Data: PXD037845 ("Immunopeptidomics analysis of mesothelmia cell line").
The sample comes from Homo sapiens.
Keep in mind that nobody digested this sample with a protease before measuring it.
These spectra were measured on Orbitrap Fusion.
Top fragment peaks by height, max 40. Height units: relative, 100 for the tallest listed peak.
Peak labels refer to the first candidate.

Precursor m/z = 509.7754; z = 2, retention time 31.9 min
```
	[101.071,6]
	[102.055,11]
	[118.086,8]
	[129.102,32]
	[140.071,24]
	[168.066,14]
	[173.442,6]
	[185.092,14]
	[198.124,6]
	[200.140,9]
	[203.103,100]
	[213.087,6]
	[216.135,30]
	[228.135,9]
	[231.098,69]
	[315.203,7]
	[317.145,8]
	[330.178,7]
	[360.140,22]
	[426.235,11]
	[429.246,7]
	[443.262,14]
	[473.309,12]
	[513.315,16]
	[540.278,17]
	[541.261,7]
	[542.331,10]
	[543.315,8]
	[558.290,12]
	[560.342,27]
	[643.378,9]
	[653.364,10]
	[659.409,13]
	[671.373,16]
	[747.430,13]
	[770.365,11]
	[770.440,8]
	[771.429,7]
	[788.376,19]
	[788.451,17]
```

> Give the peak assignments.
102.055: immonium E, 118.086: y1, 198.124: internal-SK-H2O, 200.140: internal-NL-CO, 203.103: a2, 213.087: b2-H2O, 216.135: internal-SK, 228.135: internal-NL, 231.098: b2, 315.203: internal-VSK, 330.178: internal-SKN, 360.140: b3, 429.246: internal-VSKN, 443.262: internal-SKNL, 473.309: y4, 542.331: y5-H2O, 543.315: y5-NH3, 560.342: y5, 659.409: y6, 770.365: b7-H2O, 770.440: y7-H2O, 771.429: y7-NH3, 788.376: b7, 788.451: y7

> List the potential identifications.
  TEEVSKNLV [99%]

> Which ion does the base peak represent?
m/z 203.103 is labelled a2, which refers to the first 2 residues (TE), charge 1+, minus CO.